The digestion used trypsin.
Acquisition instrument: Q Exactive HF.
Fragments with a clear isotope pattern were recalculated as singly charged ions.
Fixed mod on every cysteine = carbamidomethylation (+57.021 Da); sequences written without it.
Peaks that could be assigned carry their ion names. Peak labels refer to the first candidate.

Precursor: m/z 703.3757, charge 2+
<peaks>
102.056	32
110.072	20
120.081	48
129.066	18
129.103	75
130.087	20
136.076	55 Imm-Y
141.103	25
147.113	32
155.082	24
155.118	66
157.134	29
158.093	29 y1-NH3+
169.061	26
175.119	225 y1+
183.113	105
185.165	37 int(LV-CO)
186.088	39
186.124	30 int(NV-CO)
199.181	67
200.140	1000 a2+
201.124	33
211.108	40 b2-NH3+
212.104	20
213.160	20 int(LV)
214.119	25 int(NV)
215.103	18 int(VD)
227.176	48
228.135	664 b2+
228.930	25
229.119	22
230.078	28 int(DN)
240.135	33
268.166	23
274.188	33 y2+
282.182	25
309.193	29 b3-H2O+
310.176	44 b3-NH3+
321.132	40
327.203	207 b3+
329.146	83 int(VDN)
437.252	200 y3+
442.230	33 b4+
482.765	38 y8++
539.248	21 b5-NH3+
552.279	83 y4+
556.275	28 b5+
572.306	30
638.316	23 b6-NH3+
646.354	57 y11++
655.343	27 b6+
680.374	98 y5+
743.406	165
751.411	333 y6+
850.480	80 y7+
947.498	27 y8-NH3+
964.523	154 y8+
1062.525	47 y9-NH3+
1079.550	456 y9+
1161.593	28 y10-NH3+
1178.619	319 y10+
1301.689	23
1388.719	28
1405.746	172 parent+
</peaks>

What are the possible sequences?
1. NLVDNVAKDYVR | high

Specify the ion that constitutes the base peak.
The signal at m/z 200.140 is annotated a2+: the first 2 residues (NL), charge 1+, minus CO.

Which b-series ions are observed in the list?
b2, b3, b4, b5 and b6.

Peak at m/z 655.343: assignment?
The signal at m/z 655.343 is annotated b6+: the first 6 residues (NLVDNV), charge 1+.

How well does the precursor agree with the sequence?
Since the calculated m/z is 703.3753, the error works out to +0.5 ppm.